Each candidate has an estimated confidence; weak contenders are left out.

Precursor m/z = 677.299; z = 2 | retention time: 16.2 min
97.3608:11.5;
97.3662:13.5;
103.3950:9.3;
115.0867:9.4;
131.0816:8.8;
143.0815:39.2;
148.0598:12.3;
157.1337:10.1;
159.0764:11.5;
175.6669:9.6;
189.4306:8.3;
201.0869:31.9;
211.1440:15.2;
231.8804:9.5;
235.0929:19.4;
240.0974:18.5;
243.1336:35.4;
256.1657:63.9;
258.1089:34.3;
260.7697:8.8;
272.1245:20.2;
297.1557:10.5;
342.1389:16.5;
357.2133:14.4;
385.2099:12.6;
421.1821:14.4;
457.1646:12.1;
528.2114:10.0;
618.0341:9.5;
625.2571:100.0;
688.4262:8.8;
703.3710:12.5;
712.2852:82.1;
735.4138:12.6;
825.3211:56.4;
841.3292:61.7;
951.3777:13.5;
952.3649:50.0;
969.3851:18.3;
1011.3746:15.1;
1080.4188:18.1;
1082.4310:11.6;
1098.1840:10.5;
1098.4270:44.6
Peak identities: 342.1389 y(3)+, 457.1646 y(4)+, 528.2114 y(5)+, 625.2571 y(6)+, 712.2852 y(7)+, 841.3292 y(8)+, 969.3851 y(9)+, 1098.4270 y(10)+, 143.0815 b(2)+, 256.1657 b(3)+, 385.2099 b(4)+, 951.3777 y(9)-H2O+, 952.3649 y(9)-NH3+, 1080.4188 y(10)-H2O+, 115.0867 a(2)+, 357.2133 a(4)+, 240.0974 internal-EQ-H2O, 243.1336 internal-IE, 258.1089 internal-EQ, 421.1821 internal-PADH
Best match: AAIEQESPADHAD - near certain
Modifications: none
Intensity explained: 66%
Bonds covered: 9 of 12
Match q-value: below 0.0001
Organism: Paracoccus denitrificans

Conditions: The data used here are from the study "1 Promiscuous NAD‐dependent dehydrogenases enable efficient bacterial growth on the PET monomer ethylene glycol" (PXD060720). Source organism: Paracoccus denitrificans SD1. Sample conditions: material: cells. Digested with trypsin. MS2 spectra: HCD, acquired on Orbitrap Exploris 480.